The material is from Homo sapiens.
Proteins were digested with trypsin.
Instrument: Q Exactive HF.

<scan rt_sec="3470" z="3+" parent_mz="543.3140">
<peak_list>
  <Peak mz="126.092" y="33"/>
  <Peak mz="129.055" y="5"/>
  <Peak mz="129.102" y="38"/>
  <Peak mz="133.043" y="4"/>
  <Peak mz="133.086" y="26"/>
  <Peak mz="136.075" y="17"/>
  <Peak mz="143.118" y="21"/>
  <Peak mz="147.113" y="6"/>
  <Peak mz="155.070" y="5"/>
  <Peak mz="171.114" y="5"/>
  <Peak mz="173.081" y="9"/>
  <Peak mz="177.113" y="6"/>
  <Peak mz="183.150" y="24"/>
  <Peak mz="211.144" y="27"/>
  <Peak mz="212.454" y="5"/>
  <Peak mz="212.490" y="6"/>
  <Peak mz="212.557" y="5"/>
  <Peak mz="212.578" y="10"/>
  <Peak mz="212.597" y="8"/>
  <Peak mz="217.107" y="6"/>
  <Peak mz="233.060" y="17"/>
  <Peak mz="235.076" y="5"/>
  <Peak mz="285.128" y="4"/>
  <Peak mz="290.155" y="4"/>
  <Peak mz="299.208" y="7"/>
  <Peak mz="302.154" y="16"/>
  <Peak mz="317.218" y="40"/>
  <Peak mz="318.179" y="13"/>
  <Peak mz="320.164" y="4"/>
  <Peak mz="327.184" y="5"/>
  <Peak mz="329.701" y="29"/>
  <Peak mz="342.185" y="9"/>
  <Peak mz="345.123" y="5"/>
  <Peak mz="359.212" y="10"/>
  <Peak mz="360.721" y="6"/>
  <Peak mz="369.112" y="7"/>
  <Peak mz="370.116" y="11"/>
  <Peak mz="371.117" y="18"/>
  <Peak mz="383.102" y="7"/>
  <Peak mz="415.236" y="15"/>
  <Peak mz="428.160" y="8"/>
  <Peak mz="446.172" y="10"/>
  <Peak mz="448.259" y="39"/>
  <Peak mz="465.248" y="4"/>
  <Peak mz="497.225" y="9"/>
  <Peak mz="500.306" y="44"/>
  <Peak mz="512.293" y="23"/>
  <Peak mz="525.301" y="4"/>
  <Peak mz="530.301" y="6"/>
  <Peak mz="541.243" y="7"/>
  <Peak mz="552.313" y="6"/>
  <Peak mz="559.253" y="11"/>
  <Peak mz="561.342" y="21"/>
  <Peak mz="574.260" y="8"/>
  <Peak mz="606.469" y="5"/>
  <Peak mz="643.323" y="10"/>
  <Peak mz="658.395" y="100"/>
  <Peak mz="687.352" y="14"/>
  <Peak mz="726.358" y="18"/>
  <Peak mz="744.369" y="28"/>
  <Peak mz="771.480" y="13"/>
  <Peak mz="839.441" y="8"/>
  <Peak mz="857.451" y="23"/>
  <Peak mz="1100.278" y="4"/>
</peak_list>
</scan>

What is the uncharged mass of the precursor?
The value is 1626.920 Da, the product of (m/z − 1.00728) and 3.

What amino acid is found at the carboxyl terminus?
It is lysine (K).

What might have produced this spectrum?
GLKPSC[Carbamidomethyl]TIIPLMK[Acetyl]K
Probability correct: 99%

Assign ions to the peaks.
147.113 [y1]; 317.218 [y2]; 448.259 [y3]; 561.342 [y4]; 658.395 [y5]; 329.701 [y5++]; 771.480 [y6]; 171.114 [b2]; 299.208 [b3]; 643.323 [b6]; 744.369 [b7]; 857.451 [b8]; 129.102 [y1-H2O]; 726.358 [b7-H2O]; 839.441 [b8-H2O]; 143.118 [a2]; 183.150 [IP-CO internal]; 211.144 [IP internal]; 302.154 [MK[Acetyl] internal]; 342.185 [PLM internal]; 345.123 [PSC[Carbamidomethyl] internal]; 415.236 [LMK[Acetyl] internal]; 446.172 [PSC[Carbamidomethyl]T internal]; 512.293 [PLMK[Acetyl] internal]; 559.253 [PSC[Carbamidomethyl]TI internal]; 126.092 [imm. K(ac)-NH3]; 133.043 [imm. C(cam)]

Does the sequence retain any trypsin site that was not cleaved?
None present.

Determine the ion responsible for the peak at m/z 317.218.
At m/z 317.218 the ion is y2, which denotes the last 2 residues (KK), charge 1+.